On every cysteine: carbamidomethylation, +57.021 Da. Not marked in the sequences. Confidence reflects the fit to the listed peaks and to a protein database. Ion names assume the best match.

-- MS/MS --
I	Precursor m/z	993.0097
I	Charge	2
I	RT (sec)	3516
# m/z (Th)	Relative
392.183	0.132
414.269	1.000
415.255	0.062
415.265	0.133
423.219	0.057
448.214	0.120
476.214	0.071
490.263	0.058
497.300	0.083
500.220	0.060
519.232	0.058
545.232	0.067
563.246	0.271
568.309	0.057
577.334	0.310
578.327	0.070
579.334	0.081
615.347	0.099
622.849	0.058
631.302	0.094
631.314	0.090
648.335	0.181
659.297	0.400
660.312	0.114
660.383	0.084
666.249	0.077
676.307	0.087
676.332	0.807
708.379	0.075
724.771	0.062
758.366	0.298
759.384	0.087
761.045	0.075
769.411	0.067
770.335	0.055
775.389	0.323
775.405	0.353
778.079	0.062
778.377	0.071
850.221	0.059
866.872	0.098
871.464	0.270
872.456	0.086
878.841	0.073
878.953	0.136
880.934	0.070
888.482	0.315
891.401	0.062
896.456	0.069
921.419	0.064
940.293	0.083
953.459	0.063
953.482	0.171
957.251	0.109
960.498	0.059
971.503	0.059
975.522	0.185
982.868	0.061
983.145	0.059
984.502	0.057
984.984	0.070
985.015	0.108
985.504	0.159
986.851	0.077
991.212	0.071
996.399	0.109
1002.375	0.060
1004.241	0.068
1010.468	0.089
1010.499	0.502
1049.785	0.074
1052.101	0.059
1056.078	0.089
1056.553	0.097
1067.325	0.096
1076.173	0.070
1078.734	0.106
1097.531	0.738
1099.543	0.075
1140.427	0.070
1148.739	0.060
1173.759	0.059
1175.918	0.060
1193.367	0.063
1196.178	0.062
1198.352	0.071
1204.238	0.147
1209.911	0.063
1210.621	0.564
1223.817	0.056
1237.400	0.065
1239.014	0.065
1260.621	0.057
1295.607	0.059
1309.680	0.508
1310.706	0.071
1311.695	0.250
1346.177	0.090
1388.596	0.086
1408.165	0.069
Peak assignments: 414.27 y(4); 676.33 b(6); 1097.53 y(11); 1210.62 y(12); 1309.68 y(13); 1010.50 y(10); 659.30 b(6)-NH3; 775.41 b(7); 888.48 b(8); 577.33 y(5); 758.37 b(7)-NH3; 563.25 b(5); 871.46 b(8)-NH3; 975.52 b(9); 648.34 a(6); 953.48 y(9); 878.95 y(17)²⁺; 392.18 b(3); 708.38 y(6); 896.46 y(8); 545.23 b(5)-H2O; 1260.62 b(13)-NH3; 984.50 parent-NH3²⁺
What it could be:
1. DLYGNIVLSGGSTMYPGLK, 99%
Mods: none; Theoretical neutral mass: 1983.9976 Da; Precursor mass error: +3.7 ppm; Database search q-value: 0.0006; Taxon: Candidatus Lokiarchaeum; Measured neutral mass: 1984.005 Da; Residues whose order the peaks leave open: D1-L2, G4-N5, S12-T13, P16-K19

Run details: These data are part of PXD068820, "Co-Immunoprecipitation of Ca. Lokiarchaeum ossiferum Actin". Biological source: Candidatus Lokiarchaeum ossiferum. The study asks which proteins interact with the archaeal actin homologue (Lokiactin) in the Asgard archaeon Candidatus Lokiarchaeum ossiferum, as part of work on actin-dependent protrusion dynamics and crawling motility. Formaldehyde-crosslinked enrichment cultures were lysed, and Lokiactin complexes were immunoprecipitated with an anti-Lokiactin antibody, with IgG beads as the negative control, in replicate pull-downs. For digestion, trypsin was used. Spectrometer: timsTOF HT.